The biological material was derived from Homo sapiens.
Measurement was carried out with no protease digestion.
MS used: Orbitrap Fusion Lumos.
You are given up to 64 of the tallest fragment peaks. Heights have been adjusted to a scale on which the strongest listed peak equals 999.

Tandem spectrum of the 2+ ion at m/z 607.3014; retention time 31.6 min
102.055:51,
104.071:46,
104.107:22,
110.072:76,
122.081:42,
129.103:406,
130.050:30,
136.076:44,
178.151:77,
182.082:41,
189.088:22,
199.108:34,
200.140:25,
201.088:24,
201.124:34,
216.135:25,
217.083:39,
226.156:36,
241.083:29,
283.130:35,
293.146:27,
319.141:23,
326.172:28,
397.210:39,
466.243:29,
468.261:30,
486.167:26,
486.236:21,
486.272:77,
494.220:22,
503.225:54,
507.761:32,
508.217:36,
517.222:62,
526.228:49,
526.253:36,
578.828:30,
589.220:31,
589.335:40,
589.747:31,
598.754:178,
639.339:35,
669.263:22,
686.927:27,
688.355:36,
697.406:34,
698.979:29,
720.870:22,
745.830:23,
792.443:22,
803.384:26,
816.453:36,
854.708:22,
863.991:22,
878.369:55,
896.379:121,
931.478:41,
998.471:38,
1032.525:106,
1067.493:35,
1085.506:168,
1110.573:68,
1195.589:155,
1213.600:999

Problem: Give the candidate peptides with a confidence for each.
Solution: KSETELKDTY, 99%

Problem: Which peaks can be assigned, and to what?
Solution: 182.08 -> y1+, 283.13 -> y2+, 526.25 -> y4+, 639.34 -> y5+, 998.47 -> y8+, 1085.51 -> y9+, 216.14 -> b2+, 688.36 -> b6+, 816.45 -> b7+, 931.48 -> b8+, 466.24 -> b8++, 1032.53 -> b9+, 1067.49 -> y9-H2O+, 199.11 -> b2-NH3+, 507.76 -> b9-H2O++, 1213.60 -> parent+, 102.06 -> imm. E, 136.08 -> imm. Y

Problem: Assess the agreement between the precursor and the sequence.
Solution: The m/z calculates to 607.3010, so the error is +0.7 ppm.

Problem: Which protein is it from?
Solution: 26S proteasome non-ATPase regulatory subunit 2 (PSMD2, Q13200), residues 545 to 554.